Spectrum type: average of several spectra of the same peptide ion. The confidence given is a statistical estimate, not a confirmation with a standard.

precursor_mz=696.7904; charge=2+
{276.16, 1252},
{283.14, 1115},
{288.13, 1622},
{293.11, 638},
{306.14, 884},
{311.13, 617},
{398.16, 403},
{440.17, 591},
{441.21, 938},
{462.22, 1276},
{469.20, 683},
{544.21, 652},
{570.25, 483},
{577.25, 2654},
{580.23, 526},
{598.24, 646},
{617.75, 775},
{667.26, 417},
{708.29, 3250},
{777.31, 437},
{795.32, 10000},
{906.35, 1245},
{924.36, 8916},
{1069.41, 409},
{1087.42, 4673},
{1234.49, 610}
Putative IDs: {"ASFYESMDADTR": "99%"}
Modifications: none
Molecular formula: C58H85N15O23S
Calculated monoisotopic mass: 1391.5663 Da
Matched intensity: 100%
Bonds covered: 8 of 11
Protein: TRIBOA-glucoside O-methyltransferase BX7 (BX7, B1P123)
Organism: Zea mays
Residues the ladder does not order: A1-S2, A9-D10, T11-R12
Fragment assignments: 795.32 (y7), 924.36 (y8), 1087.42 (y9), 708.29 (y6), 577.25 (y5), 288.13 (b3-18), 462.22 (y4), 276.16 (y2), 906.35 (y8-18), 283.14 (internal FY-28), 441.21 (a4), 306.14 (b3), 617.75 (y10^2), 469.20 (b4), 544.21 (y9^2), 598.24 (b5), 293.11 (internal YE), 311.13 (internal FY), 1234.49 (y10), 440.17 (internal FYE), 580.23 (b5-18), 570.25 (a5), 777.31 (y7-18), 667.26 (b6-18), 1069.41 (y9-18), 398.16 (y7^2)

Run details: The sample was prepared from Zea mays. The fragmentation method was CID.